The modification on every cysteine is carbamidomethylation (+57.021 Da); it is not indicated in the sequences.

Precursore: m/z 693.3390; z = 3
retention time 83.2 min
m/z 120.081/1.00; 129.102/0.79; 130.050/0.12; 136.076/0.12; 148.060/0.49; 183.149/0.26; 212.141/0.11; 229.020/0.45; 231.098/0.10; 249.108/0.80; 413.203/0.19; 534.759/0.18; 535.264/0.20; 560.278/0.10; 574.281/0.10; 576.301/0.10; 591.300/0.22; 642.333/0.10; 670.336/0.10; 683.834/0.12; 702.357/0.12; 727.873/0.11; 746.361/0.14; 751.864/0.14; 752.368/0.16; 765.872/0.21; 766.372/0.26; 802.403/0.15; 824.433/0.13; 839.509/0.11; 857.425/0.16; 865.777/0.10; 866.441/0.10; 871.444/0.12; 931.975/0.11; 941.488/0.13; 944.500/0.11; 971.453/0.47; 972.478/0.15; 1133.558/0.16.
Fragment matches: 148.06 is y1; 249.11 is y2; 670.34 is b5; 971.45 is b8; 534.76 is b9++; 591.30 is b10++; 765.87 is b13++; 130.05 is y1-H2O; 231.10 is y2-H2O; 120.08 is b2-H2O++; 413.20 is b7-NH3++; 642.33 is a5; 535.26 is b9++ M+1; 766.37 is b13++ M+1
Ranking:
1. KQFHETAEPISDFLSVTE (0.90)
Formula: C93H140N22O32; Mass error: -2.5 ppm; Bonds covered: 7 of 17; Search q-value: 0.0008; Source protein: Microtubule-actin cross-linking factor 1, isoforms 6/7 (MACF1, O94854); Location: 1583-1600; Taxon: Homo sapiens; Neutral mass: 2076.995 Da; Stretches of unproven order: K1-E5, T6-E8, S11-F13, L14-V16

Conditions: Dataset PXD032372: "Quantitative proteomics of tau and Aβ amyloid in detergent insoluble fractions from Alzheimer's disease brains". Organism(s): Homo sapiens. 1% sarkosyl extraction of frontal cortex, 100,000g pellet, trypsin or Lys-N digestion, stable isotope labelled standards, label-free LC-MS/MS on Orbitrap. Digestion of the proteins employed Lys-N. Instrument: Orbitrap Eclipse, HCD.